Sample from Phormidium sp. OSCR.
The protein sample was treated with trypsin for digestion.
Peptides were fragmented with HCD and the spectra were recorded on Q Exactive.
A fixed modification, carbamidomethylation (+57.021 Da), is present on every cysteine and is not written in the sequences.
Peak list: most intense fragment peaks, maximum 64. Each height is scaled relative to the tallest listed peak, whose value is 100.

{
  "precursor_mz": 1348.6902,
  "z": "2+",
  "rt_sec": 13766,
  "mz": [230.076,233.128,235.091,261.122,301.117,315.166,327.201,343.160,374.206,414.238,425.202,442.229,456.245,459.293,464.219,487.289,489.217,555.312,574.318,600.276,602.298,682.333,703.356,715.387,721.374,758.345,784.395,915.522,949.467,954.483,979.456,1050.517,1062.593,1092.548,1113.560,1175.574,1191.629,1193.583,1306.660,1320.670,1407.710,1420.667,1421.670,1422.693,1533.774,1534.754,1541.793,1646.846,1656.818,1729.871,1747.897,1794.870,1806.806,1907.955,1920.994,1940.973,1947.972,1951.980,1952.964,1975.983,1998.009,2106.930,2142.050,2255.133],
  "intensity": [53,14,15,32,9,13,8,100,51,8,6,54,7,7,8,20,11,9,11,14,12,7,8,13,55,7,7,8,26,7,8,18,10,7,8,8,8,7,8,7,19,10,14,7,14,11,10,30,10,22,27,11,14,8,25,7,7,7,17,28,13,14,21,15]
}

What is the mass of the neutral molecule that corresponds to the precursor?
Multiplying (m/z − 1.00728) by 2 gives a neutral mass of 2695.366 Da.

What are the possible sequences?
DNLVLGSGGGGIDGAHILTPMPYLISE
Posterior probability: 99%

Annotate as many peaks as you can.
230.076 -> b_2, 233.128 -> internal PY-CO, 235.091 -> y_2, 261.122 -> internal PY, 315.166 -> a_3, 327.201 -> internal NLV, 343.160 -> b_3, 374.206 -> internal PYL, 425.202 -> b_4-NH3, 442.229 -> b_4, 487.289 -> internal PYLI, 489.217 -> internal PMPY, 555.312 -> b_5, 574.318 -> internal PYLIS, 602.298 -> internal PMPYL, 682.333 -> b_7-NH3, 715.387 -> internal PMPYLI, 721.374 -> y_6, 949.467 -> y_8, 1050.517 -> y_9, 1420.667 -> b_16, 1421.670 -> b_16 isotope, 1533.774 -> b_17, 1541.793 -> y_14, 1646.846 -> b_18, 1656.818 -> y_15, 1729.871 -> b_19-H2O, 1747.897 -> b_19, 1940.973 -> y_19, 1975.983 -> b_21, 1998.009 -> y_20, 2142.050 -> y_22, 2255.133 -> y_23